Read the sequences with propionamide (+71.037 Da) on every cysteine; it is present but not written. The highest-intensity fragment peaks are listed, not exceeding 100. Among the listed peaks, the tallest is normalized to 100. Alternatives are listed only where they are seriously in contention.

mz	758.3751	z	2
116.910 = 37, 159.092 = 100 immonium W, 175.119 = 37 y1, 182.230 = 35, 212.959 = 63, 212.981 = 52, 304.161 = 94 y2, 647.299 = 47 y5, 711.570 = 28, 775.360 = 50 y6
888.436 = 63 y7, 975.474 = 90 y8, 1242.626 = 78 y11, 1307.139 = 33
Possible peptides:
* WSGPLSLQEVDER (prob. 99%)
Modified residues: none
Chemical formula: C66H102N18O23
Calculated monoisotopic mass: 1514.7365 Da
Error: -0.6 ppm
Source protein: Phosphatidylethanolamine-binding protein 1 (PEBP1, P13696)
Location: 8-20
Taxon: Bos taurus

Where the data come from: Species sampled: Bos taurus. The sample: strain: German Holstein; material: kidney cortex and medulla; medium: total mixed ration, 15% crude protein. The proteins underwent trypsin digestion. These spectra were measured on Q Exactive HF.